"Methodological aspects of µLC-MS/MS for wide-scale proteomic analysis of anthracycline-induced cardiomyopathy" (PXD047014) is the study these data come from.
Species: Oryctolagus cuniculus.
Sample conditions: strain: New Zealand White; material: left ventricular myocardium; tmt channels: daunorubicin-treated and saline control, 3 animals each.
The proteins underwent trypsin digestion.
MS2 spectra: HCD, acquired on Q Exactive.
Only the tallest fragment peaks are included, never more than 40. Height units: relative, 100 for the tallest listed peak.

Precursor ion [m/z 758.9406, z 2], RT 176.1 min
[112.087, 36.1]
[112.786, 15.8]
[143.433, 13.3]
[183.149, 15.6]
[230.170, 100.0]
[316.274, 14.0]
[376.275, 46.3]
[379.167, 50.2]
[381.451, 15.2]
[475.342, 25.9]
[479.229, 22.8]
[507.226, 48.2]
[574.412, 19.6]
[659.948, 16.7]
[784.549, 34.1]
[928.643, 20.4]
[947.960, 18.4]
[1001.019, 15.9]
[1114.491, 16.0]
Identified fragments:
y1 376.275
y2 475.342
y3 574.412
y5 784.549
b1 379.167
b2 507.226
a2 479.229
intact tag 230.170
Plausible peptides:
* (+229.16)-C(+45.99)QPEPLVVK(+229.16) | 99%
Modifications: a TMT 6/10/11-plex tag on the N-terminus, methylthio (MMTS) blocking on C1 and a TMT 6/10/11-plex tag on K9; Calculated mass: 1515.8559 Da; Explained intensity: 64%; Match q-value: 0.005; Taxon: Oryctolagus cuniculus; Precursor neutral mass: 1515.867 Da